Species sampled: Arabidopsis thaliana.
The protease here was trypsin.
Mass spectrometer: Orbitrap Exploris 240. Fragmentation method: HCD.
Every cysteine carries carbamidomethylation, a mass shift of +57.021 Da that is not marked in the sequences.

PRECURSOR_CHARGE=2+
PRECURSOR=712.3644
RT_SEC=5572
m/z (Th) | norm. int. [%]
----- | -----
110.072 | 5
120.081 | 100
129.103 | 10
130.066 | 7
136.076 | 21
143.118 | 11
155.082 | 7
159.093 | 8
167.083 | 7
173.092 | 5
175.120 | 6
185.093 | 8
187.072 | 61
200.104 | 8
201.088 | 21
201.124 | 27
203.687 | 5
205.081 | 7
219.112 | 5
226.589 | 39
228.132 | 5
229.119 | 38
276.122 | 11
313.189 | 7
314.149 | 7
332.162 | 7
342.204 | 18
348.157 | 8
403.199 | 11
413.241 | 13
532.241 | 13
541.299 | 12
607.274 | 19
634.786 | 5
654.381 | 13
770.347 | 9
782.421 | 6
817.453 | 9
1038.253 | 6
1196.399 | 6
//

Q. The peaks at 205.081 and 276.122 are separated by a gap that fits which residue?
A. It works out to 71.041, which fits alanine (A) (residue mass 71.037).

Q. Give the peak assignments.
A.
m/z 120.081: imm F
m/z 136.076: imm Y
m/z 167.083: internal PS-18
m/z 173.092: internal AE-28
m/z 185.093: internal PS
m/z 187.072: y2-18
m/z 200.104: internal AQ
m/z 201.088: internal AE
m/z 201.124: a2
m/z 205.081: y2
m/z 219.112: internal FA
m/z 229.119: b2
m/z 276.122: y3
m/z 313.189: internal LAQ
m/z 314.149: internal PSF-18
m/z 332.162: internal PSF
m/z 342.204: b3
m/z 348.157: internal YPS
m/z 403.199: internal PSFA
m/z 413.241: b4
m/z 532.241: internal PSFAE
m/z 541.299: b5
m/z 607.274: y6
m/z 654.381: b6
m/z 770.347: y7
m/z 817.453: b7

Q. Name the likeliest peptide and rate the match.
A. DLLAQLYPSFAEG (secure)

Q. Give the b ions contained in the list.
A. b2, b3, b4, b5, b6 and b7.

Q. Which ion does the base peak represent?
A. m/z: 120.081 | Ion: imm F | Description: the immonium ion of phenylalanine

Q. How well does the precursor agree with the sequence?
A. The m/z should be 712.3588 in theory, so the error is +7.8 ppm.